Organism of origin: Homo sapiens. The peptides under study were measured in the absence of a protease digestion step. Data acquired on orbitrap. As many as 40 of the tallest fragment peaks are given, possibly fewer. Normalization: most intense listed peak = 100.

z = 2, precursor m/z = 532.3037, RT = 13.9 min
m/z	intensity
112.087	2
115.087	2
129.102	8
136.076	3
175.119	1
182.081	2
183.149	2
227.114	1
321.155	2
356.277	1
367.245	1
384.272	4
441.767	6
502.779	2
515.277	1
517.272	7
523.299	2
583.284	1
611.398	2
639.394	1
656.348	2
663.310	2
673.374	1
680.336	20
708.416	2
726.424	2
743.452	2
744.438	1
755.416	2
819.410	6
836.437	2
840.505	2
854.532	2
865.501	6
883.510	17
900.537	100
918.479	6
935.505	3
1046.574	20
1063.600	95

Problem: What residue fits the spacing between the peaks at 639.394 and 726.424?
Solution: Observed difference: 87.030. Matching residue: serine (S). Residue mass: 87.032.

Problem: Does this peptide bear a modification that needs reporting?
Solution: None to report.

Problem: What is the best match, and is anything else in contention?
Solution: KVRPSASRY (confidence 99%)

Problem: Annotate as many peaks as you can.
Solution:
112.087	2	immonium R-NH3
115.087	2	?
129.102	8	?
136.076	3	immonium Y
175.119	1	?
182.081	2	y1
183.149	2	?
227.114	1	?
321.155	2	y2-NH3
356.277	1	a3
367.245	1	b3-NH3
384.272	4	b3
441.767	6	b8(2+)
502.779	2	?
515.277	1	?
517.272	7	?
523.299	2	precursor-H2O(2+)
583.284	1	y5
611.398	2	a6
639.394	1	b6
656.348	2	?
663.310	2	y6-NH3
673.374	1	?
680.336	20	y6
708.416	2	b7-H2O
726.424	2	b7
743.452	2	?
744.438	1	?
755.416	2	?
819.410	6	y7-NH3
836.437	2	y7
840.505	2	?
854.532	2	?
865.501	6	b8-NH3
883.510	17	?
900.537	100	?
918.479	6	y8-NH3
935.505	3	y8
1046.574	20	?
1063.600	95	precursor

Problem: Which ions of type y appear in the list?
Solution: y1, y5, y6, y7 and y8.

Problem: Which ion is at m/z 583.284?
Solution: Ion y5 is the peak at m/z 583.284: the last 5 residues (SASRY), charge 1+.